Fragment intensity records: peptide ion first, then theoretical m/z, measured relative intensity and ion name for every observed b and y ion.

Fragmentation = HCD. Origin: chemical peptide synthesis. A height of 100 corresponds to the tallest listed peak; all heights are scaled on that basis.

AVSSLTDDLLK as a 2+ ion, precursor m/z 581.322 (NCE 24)
<peak mz="147.113" i="15"/> <y1>,
<peak mz="171.113" i="50"/> <b2>,
<peak mz="258.145" i="10"/> <b3>,
<peak mz="260.197" i="6"/> <y2>,
<peak mz="409.237" i="7"/> <y7 2+>,
<peak mz="458.261" i="3"/> <b5>,
<peak mz="496.269" i="15"/> <y9 2+>,
<peak mz="559.309" i="6"/> <b6>,
<peak mz="603.335" i="4"/> <y5>,
<peak mz="704.383" i="38"/> <y6>,
<peak mz="817.467" i="19"/> <y7>,
<peak mz="904.499" i="19"/> <y8>,
<peak mz="991.531" i="100"/> <y9>

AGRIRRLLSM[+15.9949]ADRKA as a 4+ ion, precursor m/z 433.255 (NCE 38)
<peak mz="129.066" i="7"/> <b2>,
<peak mz="187.629" i="37"/> <y3 2+>,
<peak mz="218.150" i="27"/> <y2>,
<peak mz="237.489" i="38"/> <b6 3+>,
<peak mz="245.143" i="7"/> <y4 2+>,
<peak mz="275.184" i="11"/> <b7 3+>,
<peak mz="277.680" i="8"/> <b5 2+>,
<peak mz="280.661" i="7"/> <y5 2+>,
<peak mz="285.167" i="8"/> <b3>,
<peak mz="312.879" i="10"/> <b8 3+>,
<peak mz="341.889" i="30"/> <b9 3+>,
<peak mz="355.730" i="16"/> <b6 2+>,
<peak mz="374.251" i="59"/> <y3>,
<peak mz="390.901" i="8"/> <b10 3+>,
<peak mz="452.922" i="15"/> <b12 3+>,
<peak mz="468.814" i="25"/> <b8 2+>,
<peak mz="489.278" i="90"/> <y4>,
<peak mz="512.330" i="21"/> <b9 2+>,
<peak mz="554.352" i="16"/> <b5>,
<peak mz="560.315" i="100"/> <y5>

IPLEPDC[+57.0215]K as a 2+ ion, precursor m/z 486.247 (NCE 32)
<peak mz="147.113" i="20"/> <y1>,
<peak mz="211.144" i="36"/> <b2>,
<peak mz="307.143" i="28"/> <y2>,
<peak mz="429.705" i="100"/> <y7 2+>,
<peak mz="453.271" i="6"/> <b4>,
<peak mz="519.223" i="64"/> <y4>,
<peak mz="648.266" i="23"/> <y5>,
<peak mz="665.350" i="3"/> <b6>,
<peak mz="761.350" i="28"/> <y6>,
<peak mz="858.403" i="27"/> <y7>

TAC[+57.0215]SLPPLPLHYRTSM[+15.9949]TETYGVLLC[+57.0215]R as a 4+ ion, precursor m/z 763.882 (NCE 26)
<peak mz="173.092" i="10"/> <b2>,
<peak mz="175.119" i="3"/> <y1>,
<peak mz="281.163" i="2"/> <y4 2+>,
<peak mz="333.123" i="4"/> <b3>,
<peak mz="335.150" i="3"/> <y2>,
<peak mz="420.155" i="2"/> <b4>,
<peak mz="448.234" i="4"/> <y3>,
<peak mz="533.239" i="3"/> <b5>,
<peak mz="561.318" i="6"/> <y4>,
<peak mz="606.308" i="1"/> <y10 2+>,
<peak mz="660.386" i="2"/> <y5>,
<peak mz="668.321" i="3"/> <y16 3+>,
<peak mz="717.408" i="11"/> <y6>,
<peak mz="723.342" i="2"/> <y12 2+>,
<peak mz="738.366" i="6"/> <y18 3+>,
<peak mz="808.412" i="4"/> <y20 3+>,
<peak mz="840.428" i="4"/> <b8>,
<peak mz="840.763" i="100"/> <y21 3+>,
<peak mz="878.457" i="6"/> <y22 3+>,
<peak mz="880.471" i="4"/> <y7>,
<peak mz="907.468" i="2"/> <y23 3+>,
<peak mz="933.448" i="3"/> <y15 2+>,
<peak mz="960.812" i="9"/> <y24 3+>,
<peak mz="981.519" i="3"/> <y8>,
<peak mz="984.491" i="2"/> <y25 3+>,
<peak mz="1001.977" i="4"/> <y16 2+>,
<peak mz="1036.501" i="2"/> <b18 2+>,
<peak mz="1107.046" i="12"/> <y18 2+>,
<peak mz="1163.588" i="2"/> <y19 2+>,
<peak mz="1212.114" i="3"/> <y20 2+>,
<peak mz="1260.641" i="7"/> <y21 2+>

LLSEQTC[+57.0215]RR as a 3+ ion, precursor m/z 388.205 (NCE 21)
<peak mz="175.119" i="1"/> <y1>,
<peak mz="227.175" i="5"/> <b2>,
<peak mz="314.207" i="1"/> <b3>,
<peak mz="360.682" i="2"/> <y5 2+>,
<peak mz="425.203" i="2"/> <y6 2+>,
<peak mz="468.719" i="100"/> <y7 2+>,
<peak mz="525.261" i="35"/> <y8 2+>

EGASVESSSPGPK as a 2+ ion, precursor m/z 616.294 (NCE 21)
<peak mz="187.071" i="8"/> <b2>,
<peak mz="258.108" i="13"/> <b3>,
<peak mz="345.140" i="9"/> <b4>,
<peak mz="398.240" i="9"/> <y4>,
<peak mz="444.209" i="9"/> <b5>,
<peak mz="485.272" i="14"/> <y5>,
<peak mz="523.262" i="8"/> <y11 2+>,
<peak mz="572.304" i="20"/> <y6>,
<peak mz="573.251" i="7"/> <b6>,
<peak mz="659.336" i="54"/> <y7>,
<peak mz="788.378" i="100"/> <y8>,
<peak mz="887.447" i="24"/> <y9>,
<peak mz="974.479" i="18"/> <y10>

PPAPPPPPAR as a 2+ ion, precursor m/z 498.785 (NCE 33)
<peak mz="175.119" i="8"/> <y1>,
<peak mz="195.113" i="21"/> <b2>,
<peak mz="266.150" i="30"/> <b3>,
<peak mz="269.161" i="11"/> <y5 2+>,
<peak mz="317.687" i="19"/> <y6 2+>,
<peak mz="363.203" i="9"/> <b4>,
<peak mz="366.214" i="100"/> <y7 2+>,
<peak mz="401.732" i="1"/> <y8 2+>,
<peak mz="450.259" i="5"/> <y9 2+>,
<peak mz="460.255" i="2"/> <b5>,
<peak mz="537.314" i="14"/> <y5>,
<peak mz="557.308" i="2"/> <b6>,
<peak mz="634.367" i="29"/> <y6>,
<peak mz="731.420" i="34"/> <y7>,
<peak mz="802.457" i="13"/> <y8>,
<peak mz="899.510" i="14"/> <y9>

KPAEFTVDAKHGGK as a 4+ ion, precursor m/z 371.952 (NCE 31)
<peak mz="147.113" i="62"/> <y1>,
<peak mz="176.108" i="5"/> <y5 3+>,
<peak mz="199.611" i="6"/> <y4 2+>,
<peak mz="204.134" i="12"/> <y2>,
<peak mz="226.155" i="25"/> <b2>,
<peak mz="261.156" i="50"/> <y3>,
<peak mz="263.658" i="10"/> <y5 2+>,
<peak mz="297.192" i="23"/> <b3>,
<peak mz="299.177" i="63"/> <y6 2+>,
<peak mz="356.690" i="96"/> <y7 2+>,
<peak mz="363.198" i="9"/> <b10 3+>,
<peak mz="398.215" i="100"/> <y4>,
<peak mz="406.225" i="46"/> <y8 2+>,
<peak mz="426.235" i="74"/> <b4>,
<peak mz="446.898" i="5"/> <b13 3+>,
<peak mz="456.749" i="21"/> <y9 2+>,
<peak mz="526.310" i="34"/> <y5>,
<peak mz="573.303" i="65"/> <b5>,
<peak mz="597.347" i="46"/> <y6>,
<peak mz="674.351" i="25"/> <b6>,
<peak mz="712.374" i="87"/> <y7>,
<peak mz="811.442" i="8"/> <y8>

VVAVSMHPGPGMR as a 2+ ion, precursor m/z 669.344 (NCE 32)
<peak mz="175.119" i="5"/> <y1>,
<peak mz="199.144" i="28"/> <b2>,
<peak mz="270.181" i="37"/> <b3>,
<peak mz="306.159" i="1"/> <y2>,
<peak mz="307.658" i="1"/> <y6 2+>,
<peak mz="363.181" i="1"/> <y3>,
<peak mz="369.250" i="4"/> <b4>,
<peak mz="376.187" i="8"/> <y7 2+>,
<peak mz="441.707" i="2"/> <y8 2+>,
<peak mz="456.282" i="4"/> <b5>,
<peak mz="460.234" i="5"/> <y4>,
<peak mz="485.223" i="12"/> <y9 2+>,
<peak mz="488.258" i="4"/> <b10 2+>,
<peak mz="517.255" i="7"/> <y5>,
<peak mz="534.758" i="13"/> <y10 2+>,
<peak mz="570.276" i="35"/> <y11 2+>,
<peak mz="587.322" i="3"/> <b6>,
<peak mz="614.308" i="100"/> <y6>,
<peak mz="619.810" i="14"/> <y12 2+>,
<peak mz="724.381" i="11"/> <b7>,
<peak mz="751.367" i="25"/> <y7>,
<peak mz="821.434" i="1"/> <b8>,
<peak mz="878.455" i="1"/> <b9>,
<peak mz="882.407" i="12"/> <y8>,
<peak mz="969.439" i="43"/> <y9>,
<peak mz="1032.530" i="1"/> <b11>,
<peak mz="1068.508" i="12"/> <y10>,
<peak mz="1139.545" i="26"/> <y11>,
<peak mz="1163.570" i="1"/> <b12>,
<peak mz="1238.613" i="1"/> <y12>

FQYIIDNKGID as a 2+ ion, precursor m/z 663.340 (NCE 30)
<peak mz="134.045" i="7"/> <y1>,
<peak mz="247.129" i="3"/> <y2>,
<peak mz="276.134" i="100"/> <b2>,
<peak mz="432.245" i="10"/> <y4>,
<peak mz="439.198" i="38"/> <b3>,
<peak mz="546.288" i="15"/> <y5>,
<peak mz="552.282" i="6"/> <b4>,
<peak mz="661.315" i="26"/> <y6>,
<peak mz="774.399" i="42"/> <y7>,
<peak mz="887.483" i="23"/> <y8>,
<peak mz="1050.547" i="43"/> <y9>,
<peak mz="1079.552" i="6"/> <b9>

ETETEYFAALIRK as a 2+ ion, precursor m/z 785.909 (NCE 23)
<peak mz="147.113" i="11"/> <y1>,
<peak mz="231.098" i="27"/> <b2>,
<peak mz="303.214" i="48"/> <y2>,
<peak mz="360.140" i="13"/> <b3>,
<peak mz="416.298" i="30"/> <y3>,
<peak mz="529.382" i="48"/> <y4>,
<peak mz="590.230" i="30"/> <b5>,
<peak mz="600.419" i="57"/> <y5>,
<peak mz="606.343" i="39"/> <y10 2+>,
<peak mz="670.864" i="60"/> <y11 2+>,
<peak mz="671.456" i="71"/> <y6>,
<peak mz="712.856" i="30"/> <b12 2+>,
<peak mz="721.388" i="59"/> <y12 2+>,
<peak mz="753.294" i="12"/> <b6>,
<peak mz="818.525" i="95"/> <y7>,
<peak mz="900.362" i="9"/> <b7>,
<peak mz="971.399" i="10"/> <b8>,
<peak mz="981.588" i="100"/> <y8>,
<peak mz="1042.436" i="11"/> <b9>,
<peak mz="1110.631" i="42"/> <y9>,
<peak mz="1211.678" i="33"/> <y10>,
<peak mz="1340.721" i="9"/> <y11>